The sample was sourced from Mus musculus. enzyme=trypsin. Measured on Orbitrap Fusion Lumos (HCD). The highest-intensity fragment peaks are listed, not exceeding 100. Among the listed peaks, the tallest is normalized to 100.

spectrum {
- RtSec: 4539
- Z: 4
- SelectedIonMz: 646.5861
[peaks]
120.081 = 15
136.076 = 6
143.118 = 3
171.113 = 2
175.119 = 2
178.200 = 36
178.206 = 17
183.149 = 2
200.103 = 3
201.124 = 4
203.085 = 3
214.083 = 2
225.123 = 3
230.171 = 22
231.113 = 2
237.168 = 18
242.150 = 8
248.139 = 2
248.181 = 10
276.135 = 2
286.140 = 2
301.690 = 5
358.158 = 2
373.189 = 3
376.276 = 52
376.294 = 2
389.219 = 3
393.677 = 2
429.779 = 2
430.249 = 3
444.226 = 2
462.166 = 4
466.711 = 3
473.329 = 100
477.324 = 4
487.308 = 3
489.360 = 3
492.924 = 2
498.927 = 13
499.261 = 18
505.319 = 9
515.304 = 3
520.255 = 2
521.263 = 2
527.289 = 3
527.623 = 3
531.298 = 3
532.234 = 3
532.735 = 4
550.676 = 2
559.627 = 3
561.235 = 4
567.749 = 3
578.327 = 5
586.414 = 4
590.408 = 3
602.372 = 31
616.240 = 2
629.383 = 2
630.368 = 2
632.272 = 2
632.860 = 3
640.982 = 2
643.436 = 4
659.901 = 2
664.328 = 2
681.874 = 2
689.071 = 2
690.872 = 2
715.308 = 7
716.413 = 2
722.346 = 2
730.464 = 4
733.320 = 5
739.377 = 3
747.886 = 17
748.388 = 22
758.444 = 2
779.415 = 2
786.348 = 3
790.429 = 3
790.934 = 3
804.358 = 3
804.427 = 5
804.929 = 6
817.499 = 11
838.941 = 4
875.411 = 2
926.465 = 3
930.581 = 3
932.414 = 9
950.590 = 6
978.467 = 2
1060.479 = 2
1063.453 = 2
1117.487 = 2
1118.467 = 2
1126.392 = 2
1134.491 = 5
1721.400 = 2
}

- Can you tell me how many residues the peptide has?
  It contains 22 residues.

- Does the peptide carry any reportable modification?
  Yes. What should be reported: oxidation on M3 and a TMT 6/10/11-plex tag on K22.

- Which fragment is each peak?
  376.276 (y1), 473.329 (y2), 237.168 (y2²⁺), 586.414 (y3), 643.436 (y4), 730.464 (y5), 817.499 (y6), 930.581 (y7), 659.901 (y10²⁺), 171.113 (b2), 561.235 (b5), 632.272 (b6), 733.320 (b7), 804.358 (b8), 932.414 (b9), 1063.453 (b10), 1134.491 (b11), 716.413 (y11-H2O²⁺), 715.308 (b7-H2O), 786.348 (b8-H2O), 143.118 (a2), 200.103 (internal AQ), 201.124 (internal IS), 203.085 (internal MA), 242.150 (internal LQ), 248.139 (internal QF-CO), 276.135 (internal QF), 373.189 (internal MLQ), 389.219 (internal LQF), 444.226 (internal AMLQ), 462.166 (internal AM[Oxidation]QD), 120.081 (F immonium), 230.171 (intact tag)

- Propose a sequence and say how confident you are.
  {"VAM[Oxidation]QDATAQMAMLQFISSGLPK[TMT6plex]": "99%"}

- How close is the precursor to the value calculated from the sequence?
  Calculated m/z: 646.5850; error: +1.7 ppm.